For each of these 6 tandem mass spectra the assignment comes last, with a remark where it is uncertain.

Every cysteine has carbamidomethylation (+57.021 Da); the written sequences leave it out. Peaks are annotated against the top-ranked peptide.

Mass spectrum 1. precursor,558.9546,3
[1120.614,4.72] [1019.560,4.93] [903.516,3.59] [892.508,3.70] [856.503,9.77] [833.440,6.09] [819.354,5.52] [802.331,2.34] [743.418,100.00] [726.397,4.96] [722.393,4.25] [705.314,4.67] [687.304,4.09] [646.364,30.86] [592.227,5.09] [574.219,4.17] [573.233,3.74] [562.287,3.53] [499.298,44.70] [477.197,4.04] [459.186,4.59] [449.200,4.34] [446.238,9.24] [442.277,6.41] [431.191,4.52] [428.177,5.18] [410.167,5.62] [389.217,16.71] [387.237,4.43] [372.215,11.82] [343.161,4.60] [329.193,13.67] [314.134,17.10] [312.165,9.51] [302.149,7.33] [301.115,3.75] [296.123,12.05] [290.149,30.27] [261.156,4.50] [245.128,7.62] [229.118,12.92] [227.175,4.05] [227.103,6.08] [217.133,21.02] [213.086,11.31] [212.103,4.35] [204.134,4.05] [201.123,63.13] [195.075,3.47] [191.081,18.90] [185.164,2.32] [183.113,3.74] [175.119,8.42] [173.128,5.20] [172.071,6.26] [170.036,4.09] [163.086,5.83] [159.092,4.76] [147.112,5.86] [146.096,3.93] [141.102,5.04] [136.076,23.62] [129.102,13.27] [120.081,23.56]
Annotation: 175.119 [y_1] | 329.193 [y_3] | 442.277 [y_4] | 499.298 [y_5] | 646.364 [y_6] | 743.418 [y_7] | 372.215 [y_7++] | 856.503 [y_8] | 1019.560 [y_9] | 1120.614 [y_10] | 229.118 [b_2] | 343.161 [b_3] | 819.354 [b_7] | 312.165 [y_3-NH3] | 726.397 [y_7-NH3] | 802.331 [b_7-NH3] | 201.123 [a_2] | 212.103 [int(NP)] | 213.086 [int(PD)] | 217.133 [int(PF-CO)] | 245.128 [int(PF)] | 296.123 [int(PDT-H2O)] | 302.149 [int(PFG)] | 314.134 [int(PDT)] | 428.177 [int(NPDT)] | 477.197 [int(PDTY)] | 120.081 [immonium F] | 136.076 [immonium Y]
Top candidate: N[+0.9840]INPDTYLPFGIGPR, high, 90%
Modifications: deamidation on N1
Calculated mass: 1673.8413 Da
Precursor error: +0.4 ppm
Share of listed intensity explained: 68%

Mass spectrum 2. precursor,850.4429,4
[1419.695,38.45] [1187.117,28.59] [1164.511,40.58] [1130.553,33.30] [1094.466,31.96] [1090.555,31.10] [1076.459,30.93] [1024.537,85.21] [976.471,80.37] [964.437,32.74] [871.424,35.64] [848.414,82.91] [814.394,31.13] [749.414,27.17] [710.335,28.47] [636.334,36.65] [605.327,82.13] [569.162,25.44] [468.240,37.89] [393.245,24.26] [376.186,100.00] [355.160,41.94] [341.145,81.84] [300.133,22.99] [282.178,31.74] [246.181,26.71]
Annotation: 246.181 [y_2] | 393.245 [y_3] | 605.327 [y_5] | 976.471 [y_8] | 1419.695 [y_12] | 1130.553 [y_19++] | 1187.117 [y_20++] | 282.178 [b_3] | 636.334 [b_6] | 749.414 [b_7] | 1024.537 [b_9] | 1090.555 [b_19++] | 355.160 [int(PQE)] | 468.240 [int(PQEL)]
Top candidate: IPAPQELFQIIDSHLQFSDKIEQNPDFVK via the M+2 peak, high, 90%
Modifications: none
Calculated mass: 3395.7402 Da
Share of listed intensity explained: 53%
Protein: AAEL007944-PA (AaeL_AAEL007944, A0A1S4FIA6)

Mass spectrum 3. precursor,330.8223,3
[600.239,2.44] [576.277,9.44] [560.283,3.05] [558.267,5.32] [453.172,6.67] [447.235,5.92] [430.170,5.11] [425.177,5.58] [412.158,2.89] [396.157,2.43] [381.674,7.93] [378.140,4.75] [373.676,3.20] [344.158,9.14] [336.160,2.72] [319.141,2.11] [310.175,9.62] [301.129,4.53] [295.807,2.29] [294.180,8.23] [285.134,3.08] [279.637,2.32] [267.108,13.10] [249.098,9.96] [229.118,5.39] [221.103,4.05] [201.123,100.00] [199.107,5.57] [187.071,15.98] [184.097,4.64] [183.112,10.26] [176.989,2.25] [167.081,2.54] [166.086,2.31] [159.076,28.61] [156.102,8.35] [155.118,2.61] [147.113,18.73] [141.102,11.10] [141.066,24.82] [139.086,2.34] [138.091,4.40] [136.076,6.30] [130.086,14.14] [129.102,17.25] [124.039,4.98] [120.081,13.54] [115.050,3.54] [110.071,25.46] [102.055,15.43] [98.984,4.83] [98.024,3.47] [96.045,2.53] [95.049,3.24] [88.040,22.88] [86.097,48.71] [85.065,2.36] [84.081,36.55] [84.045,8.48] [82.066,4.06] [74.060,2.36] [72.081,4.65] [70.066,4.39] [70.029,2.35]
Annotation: 147.113 [y_1] | 74.060 [y_1++] | 294.180 [y_2] | 447.235 [y_3] | 576.277 [y_4] | 381.674 [y_6++] | 229.118 [b_2] | 129.102 [y_1-H2O] | 130.086 [y_1-NH3] | 558.267 [y_4-H2O] | 279.637 [y_4-H2O++] | 344.158 [y_5-H2O++] | 88.040 [a_1] | 201.123 [a_2] | 159.076 [int(GE-CO)] | 187.071 [int(GE)] | 301.129 [int(H[+15.9949]F)] | 430.170 [int(EH[+15.9949]F)] | 84.045 [immonium E-H2O] | 84.081 [immonium K-NH3] | 86.097 [immonium L/I] | 102.055 [immonium E] | 110.071 [immonium H] | 120.081 [immonium F]
Top candidate: DLGEEH[+15.9949]FK, moderate, 70% or none of these, very low, 30%

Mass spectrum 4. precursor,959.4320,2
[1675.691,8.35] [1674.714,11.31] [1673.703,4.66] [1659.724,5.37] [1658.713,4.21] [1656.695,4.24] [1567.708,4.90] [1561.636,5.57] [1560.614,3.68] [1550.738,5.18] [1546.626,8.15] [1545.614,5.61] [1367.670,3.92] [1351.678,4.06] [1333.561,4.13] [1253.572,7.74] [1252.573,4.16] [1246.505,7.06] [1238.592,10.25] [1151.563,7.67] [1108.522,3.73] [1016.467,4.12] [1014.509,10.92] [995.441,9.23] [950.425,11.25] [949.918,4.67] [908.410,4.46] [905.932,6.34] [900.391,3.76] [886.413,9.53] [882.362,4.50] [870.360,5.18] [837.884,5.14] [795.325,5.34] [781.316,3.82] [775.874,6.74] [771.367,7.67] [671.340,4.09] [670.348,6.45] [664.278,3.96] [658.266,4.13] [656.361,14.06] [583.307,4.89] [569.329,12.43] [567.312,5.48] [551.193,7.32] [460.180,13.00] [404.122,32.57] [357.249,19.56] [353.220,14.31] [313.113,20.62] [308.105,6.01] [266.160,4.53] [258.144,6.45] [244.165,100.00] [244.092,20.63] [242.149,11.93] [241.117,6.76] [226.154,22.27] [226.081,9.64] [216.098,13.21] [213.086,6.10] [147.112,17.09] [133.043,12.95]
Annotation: nothing assigned
Top candidate: unassigned

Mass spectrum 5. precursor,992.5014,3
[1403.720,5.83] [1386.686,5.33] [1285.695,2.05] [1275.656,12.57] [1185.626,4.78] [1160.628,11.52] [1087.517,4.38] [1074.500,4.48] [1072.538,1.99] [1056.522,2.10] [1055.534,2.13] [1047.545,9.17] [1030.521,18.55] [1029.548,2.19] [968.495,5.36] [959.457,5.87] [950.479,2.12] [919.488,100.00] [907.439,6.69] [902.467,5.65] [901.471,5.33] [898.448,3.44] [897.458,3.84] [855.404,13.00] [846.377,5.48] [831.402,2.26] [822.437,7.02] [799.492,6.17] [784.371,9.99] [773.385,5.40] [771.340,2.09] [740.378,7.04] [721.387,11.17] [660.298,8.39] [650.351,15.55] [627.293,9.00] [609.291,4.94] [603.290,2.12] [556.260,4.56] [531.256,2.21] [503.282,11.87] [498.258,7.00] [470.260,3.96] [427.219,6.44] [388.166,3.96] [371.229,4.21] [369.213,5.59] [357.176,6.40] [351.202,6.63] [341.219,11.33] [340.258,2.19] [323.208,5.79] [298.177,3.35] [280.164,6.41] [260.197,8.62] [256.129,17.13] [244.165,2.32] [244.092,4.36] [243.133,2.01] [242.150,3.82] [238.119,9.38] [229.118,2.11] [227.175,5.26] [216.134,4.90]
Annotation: 260.197 [y_2] | 503.282 [y_4] | 650.351 [y_5] | 721.387 [y_6] | 822.437 [y_7] | 919.488 [y_8] | 1047.545 [y_9] | 1160.628 [y_10] | 1275.656 [y_11] | 1403.720 [y_12] | 256.129 [b_3] | 369.213 [b_4] | 498.258 [b_5] | 627.293 [b_6] | 740.378 [b_7] | 855.404 [b_8] | 968.495 [b_9] | 1055.534 [b_10] | 907.439 [b_16++] | 371.229 [y_3-H2O] | 901.471 [y_8-H2O] | 902.467 [y_8-NH3] | 1030.521 [y_9-NH3] | 1386.686 [y_12-NH3] | 238.119 [b_3-H2O] | 351.202 [b_4-H2O] | 609.291 [b_6-H2O] | 950.479 [b_9-H2O] | 341.219 [a_4] | 470.260 [a_5] | 216.134 [int(SK)] | 229.118 [int(LD)] | 242.150 [int(LQ)] | 243.133 [int(IE)] | 244.092 [int(QD)] | 280.164 [int(PSI-H2O)] | 298.177 [int(PSI)] | 357.176 [int(LQD)] | 388.166 [int(CNL)] | 427.219 [int(PSIE)] | 531.256 [int(PTAFN)] | 556.260 [int(PSIEE)] | 660.298 [int(PTAFNE)]
Top candidate: APSIEELDISKCNLQDLQPTAFNELK via the M+2 peak, very high, 98%
Modifications: only the fixed ones
Calculated mass: 2972.4801 Da
Share of listed intensity explained: 83%

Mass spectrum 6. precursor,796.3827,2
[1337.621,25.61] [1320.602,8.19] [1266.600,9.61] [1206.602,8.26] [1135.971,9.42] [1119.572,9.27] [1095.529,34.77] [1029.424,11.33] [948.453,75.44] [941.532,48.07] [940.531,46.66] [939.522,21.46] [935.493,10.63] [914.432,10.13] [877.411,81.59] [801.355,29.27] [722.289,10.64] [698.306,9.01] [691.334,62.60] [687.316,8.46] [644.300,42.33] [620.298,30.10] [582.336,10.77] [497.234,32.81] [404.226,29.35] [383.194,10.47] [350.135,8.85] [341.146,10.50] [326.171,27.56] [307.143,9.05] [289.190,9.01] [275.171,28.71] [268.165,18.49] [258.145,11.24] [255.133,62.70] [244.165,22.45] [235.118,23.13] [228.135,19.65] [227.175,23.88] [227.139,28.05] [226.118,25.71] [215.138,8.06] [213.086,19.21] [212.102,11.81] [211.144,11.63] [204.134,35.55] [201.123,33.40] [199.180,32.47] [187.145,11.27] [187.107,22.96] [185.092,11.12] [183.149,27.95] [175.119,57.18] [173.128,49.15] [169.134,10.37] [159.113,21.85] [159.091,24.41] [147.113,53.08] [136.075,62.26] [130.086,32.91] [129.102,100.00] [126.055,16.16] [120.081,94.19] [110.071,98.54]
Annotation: 175.119 [y_1] | 404.226 [y_4] | 620.298 [y_6] | 691.334 [y_7] | 877.411 [y_8] | 948.453 [y_9] | 1095.529 [y_10] | 1266.600 [y_12] | 1337.621 [y_13] | 255.133 [b_2] | 326.171 [b_3] | 383.194 [b_4] | 497.234 [b_5] | 644.300 [b_6] | 1320.602 [y_13-NH3] | 698.306 [b_7-NH3] | 227.139 [a_2] | 120.081 [immonium F] | 159.091 [immonium W]
Top candidate: [+26.0157]-LDAGNFAWASEGTAR, high, 90%
Modifications: an acetaldehyde adduct on the N-terminus
Calculated mass: 1590.7427 Da
Precursor error: +5.1 ppm
Share of listed intensity explained: 40%
Protein: 40S ribosomal protein S8 (AaeL_AAEL008103, Q0IER4)

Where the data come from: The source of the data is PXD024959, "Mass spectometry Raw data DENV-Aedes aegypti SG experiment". Species in the dataset: Aedes aegypti and Dengue virus. Enzymatic digestion was performed using trypsin.